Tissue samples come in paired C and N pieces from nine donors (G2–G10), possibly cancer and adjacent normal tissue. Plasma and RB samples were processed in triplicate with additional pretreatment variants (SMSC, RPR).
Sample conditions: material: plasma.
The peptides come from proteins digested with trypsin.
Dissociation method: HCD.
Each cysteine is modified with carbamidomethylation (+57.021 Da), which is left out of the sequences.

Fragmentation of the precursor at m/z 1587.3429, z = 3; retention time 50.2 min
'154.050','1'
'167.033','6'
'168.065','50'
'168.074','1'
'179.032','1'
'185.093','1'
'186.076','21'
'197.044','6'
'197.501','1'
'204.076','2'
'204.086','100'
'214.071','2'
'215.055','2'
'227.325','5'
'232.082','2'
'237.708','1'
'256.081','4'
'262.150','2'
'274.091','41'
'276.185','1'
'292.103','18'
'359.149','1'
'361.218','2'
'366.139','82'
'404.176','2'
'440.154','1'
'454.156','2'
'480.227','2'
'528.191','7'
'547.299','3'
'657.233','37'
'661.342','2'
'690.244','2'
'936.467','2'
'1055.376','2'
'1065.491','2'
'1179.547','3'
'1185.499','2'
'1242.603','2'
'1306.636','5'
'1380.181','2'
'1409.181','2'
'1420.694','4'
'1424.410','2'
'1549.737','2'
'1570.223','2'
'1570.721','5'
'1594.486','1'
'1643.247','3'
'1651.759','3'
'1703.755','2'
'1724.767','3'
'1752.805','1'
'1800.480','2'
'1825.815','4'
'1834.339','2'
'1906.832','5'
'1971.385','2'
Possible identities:
1. MLNTSSLLEQLNEQFNWVSR carrying about 2351 Da of N-glycan of unsettled composition [probable, 90%]
Measured neutral mass: 4759.007 Da
Fragment annotation:
168.065,HexNAc-2H2O oxonium
186.076,HexNAc-H2O oxonium
204.086,HexNAc oxonium
262.150,y2
361.218,y3
366.139,HexHexNAc oxonium
528.191,Hex2HexNAc oxonium
547.299,y4
661.342,y5
936.467,y7
1179.547,y9
1306.636,Y1 2+
1420.694,y11
1549.737,y12
1570.223,Y4 2+
1570.721,Y4 2+ iso1